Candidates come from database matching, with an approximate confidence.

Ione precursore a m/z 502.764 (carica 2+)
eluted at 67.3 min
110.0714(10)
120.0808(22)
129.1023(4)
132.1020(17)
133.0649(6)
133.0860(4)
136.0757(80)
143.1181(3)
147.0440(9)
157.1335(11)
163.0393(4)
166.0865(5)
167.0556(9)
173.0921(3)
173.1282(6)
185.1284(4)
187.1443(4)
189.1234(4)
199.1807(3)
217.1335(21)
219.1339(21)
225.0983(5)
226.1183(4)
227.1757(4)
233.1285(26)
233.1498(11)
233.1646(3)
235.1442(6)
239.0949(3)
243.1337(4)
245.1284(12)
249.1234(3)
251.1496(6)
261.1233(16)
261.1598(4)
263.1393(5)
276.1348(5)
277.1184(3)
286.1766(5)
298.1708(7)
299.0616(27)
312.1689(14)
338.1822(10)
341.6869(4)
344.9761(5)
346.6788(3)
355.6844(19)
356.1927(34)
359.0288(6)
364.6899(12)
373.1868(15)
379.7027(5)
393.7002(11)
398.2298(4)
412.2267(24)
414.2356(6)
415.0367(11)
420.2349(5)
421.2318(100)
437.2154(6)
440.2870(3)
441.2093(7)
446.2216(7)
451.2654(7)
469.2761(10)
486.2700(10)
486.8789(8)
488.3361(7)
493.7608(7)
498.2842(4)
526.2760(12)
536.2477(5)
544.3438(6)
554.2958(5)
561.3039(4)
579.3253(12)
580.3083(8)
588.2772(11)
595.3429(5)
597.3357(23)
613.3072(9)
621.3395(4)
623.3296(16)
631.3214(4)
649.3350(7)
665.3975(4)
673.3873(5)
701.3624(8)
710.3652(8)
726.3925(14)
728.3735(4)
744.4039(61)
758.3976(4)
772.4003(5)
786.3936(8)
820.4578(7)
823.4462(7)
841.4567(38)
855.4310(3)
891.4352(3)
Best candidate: YPFQIHSI, high
Modifications: none
Chemical formula: C49H69N11O12
Calculated mass: 1003.5127 Da
Intensity explained: 66%
Backbone bonds with an ion: 7 of 7
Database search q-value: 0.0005
Order not shown by the fragments: none
Annotation: 132.1020 y1, 219.1339 y2, 356.1927 y3, 469.2761 y4, 235.1442 y4 2+, 597.3357 y5, 744.4039 y6, 841.4567 y7, 421.2318 y7 2+, 261.1233 b2, 536.2477 b4, 649.3350 b5, 786.3936 b6, 393.7002 b6 2+, 437.2154 b7 2+, 338.1822 y3-H2O, 451.2654 y4-H2O, 579.3253 y5-H2O, 580.3083 y5-NH3, 726.3925 y6-H2O, 823.4462 y7-H2O, 412.2267 y7-H2O 2+, 631.3214 b5-H2O, 233.1285 a2, 621.3395 a5, 758.3976 a6, 493.7608 parent-H2O 2+, 217.1335 internal PF-CO, 225.0983 internal HS, 245.1284 internal PF, 251.1496 internal IH, 276.1348 internal FQ, 373.1868 internal PFQ, 486.2700 internal PFQI, 526.2760 internal FQIH, 623.3296 internal PFQIH, 710.3652 internal PFQIHS, 110.0714 Imm-H, 120.0808 Imm-F, 136.0757 Imm-Y

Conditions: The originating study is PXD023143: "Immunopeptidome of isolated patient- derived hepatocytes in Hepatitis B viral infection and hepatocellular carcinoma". organism=Homo sapiens. Sample conditions: extract: HLA-I bound peptides (immunoprecipitation). Take into account that no protease digestion was applied to these peptides. Instrument = Orbitrap Fusion Lumos; fragmentation = HCD.